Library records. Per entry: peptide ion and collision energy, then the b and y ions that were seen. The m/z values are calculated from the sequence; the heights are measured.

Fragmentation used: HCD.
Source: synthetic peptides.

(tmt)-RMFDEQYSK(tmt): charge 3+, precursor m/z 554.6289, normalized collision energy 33
1036.5083: 4 b6
908.4498: 3 b5
883.4723: 22 y5
779.4072: 4 b4
643.8055: 3 b8^2+
626.3711: 29 y3
600.2895: 9 b7^2+
518.7578: 32 b6^2+
463.3078: 50 y2
454.7285: 26 b5^2+
390.2072: 100 b4^2+
376.2757: 18 y1
313.6892: 2 y3^2+
259.1595: 1 b2^2+
193.6393: 3 b1^2+

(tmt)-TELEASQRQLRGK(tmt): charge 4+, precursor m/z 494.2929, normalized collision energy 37
860.4563: 2 b6
773.4243: 8 b5
757.9518: 2 y11^2+
702.3871: 59 b4
693.3829: 19 b10^2+
636.8409: 4 b9^2+
573.3445: 48 b3
572.8116: 4 b8^2+
548.6512: 6 y12^3+
533.6319: 3 b12^3+
514.6248: 7 b11^3+
505.6370: 20 y11^3+
467.9423: 1 y10^3+
460.2605: 59 b2
433.2972: 21 y2
424.9281: 100 y9^3+
415.7741: 8 y5^2+
401.2491: 2 y8^3+
376.2757: 4 y1
372.2384: 3 y7^3+
351.7448: 4 y4^2+
331.2179: 7 b1
295.2028: 2 y3^2+

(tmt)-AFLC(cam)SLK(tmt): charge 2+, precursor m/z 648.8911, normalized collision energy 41
996.5750: 33 y6
921.5065: 14 b6
849.5065: 31 y5
808.4225: 34 b5
736.4225: 54 y4
721.3904: 36 b4
576.3918: 43 y3
561.3598: 49 b3
489.3598: 26 y2
448.2757: 94 b2
376.2757: 70 y1
301.2073: 100 b1

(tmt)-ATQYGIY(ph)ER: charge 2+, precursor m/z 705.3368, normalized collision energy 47
1109.4663: 3 y8
880.3600: 9 y6
863.4824: 7 b6
750.3984: 61 b5
717.2968: 17 y5
693.3769: 22 b4
660.2753: 3 y4
547.1912: 9 y3
530.3136: 74 b3
402.2550: 39 b2
304.1616: 12 y2
301.2073: 51 b1
175.1190: 100 y1

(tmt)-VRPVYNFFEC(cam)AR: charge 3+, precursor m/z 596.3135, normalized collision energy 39
1302.5936: 19 y10
1106.4724: 18 y8
1105.6356: 7 b7
958.5671: 14 b6
943.4091: 34 y7
844.5242: 6 b5
829.3661: 37 y6
806.9108: 15 b11^2+
691.3770: 76 b9^2+
682.2977: 76 y5
626.8557: 58 b8^2+
553.3214: 89 b7^2+
535.2293: 62 y4
485.3397: 11 b2
479.7872: 71 b6^2+
422.7657: 11 b5^2+
406.1867: 62 y3
341.2341: 13 b4^2+
329.2386: 20 b1
291.6999: 4 b3^2+
246.1561: 19 y2
243.1735: 20 b2^2+
175.1190: 100 y1

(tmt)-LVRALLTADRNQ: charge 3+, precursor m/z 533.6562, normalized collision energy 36
1182.7407: 2 b9
1001.5374: 9 y9
930.5003: 6 y8
817.4163: 22 y7
704.3322: 62 y6
669.9246: 4 b10^2+
628.8571: 7 y11^2+
603.2845: 29 y5
591.8740: 100 b9^2+
579.3229: 2 y10^2+
532.2474: 14 y4
498.8420: 18 b7^2+
448.3181: 15 b6^2+
442.3227: 11 b2
417.2205: 40 y3
391.7761: 11 b5^2+
352.6697: 2 y6^2+
343.2543: 11 b1
335.2341: 9 b4^2+
302.1459: 2 y5^2+
299.7155: 42 b3^2+
261.1194: 9 y2
147.0764: 12 y1

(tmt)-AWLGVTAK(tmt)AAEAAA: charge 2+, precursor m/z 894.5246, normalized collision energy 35
1487.8419: 16 y13
1301.7626: 21 y12
1188.6786: 32 y11
1131.6571: 11 y10
1032.5887: 22 y9
931.5410: 12 y8
928.5453: 10 b7
860.5039: 17 y7
857.5082: 18 b6
850.0008: 41 b13^2+
814.4822: 83 b12^2+
778.9637: 100 b11^2+
756.4606: 19 b5
714.4424: 63 b10^2+
678.9238: 54 b9^2+
657.3922: 36 b4
643.4053: 46 b8^2+
600.3707: 51 b3
487.2866: 74 b2
301.2073: 92 b1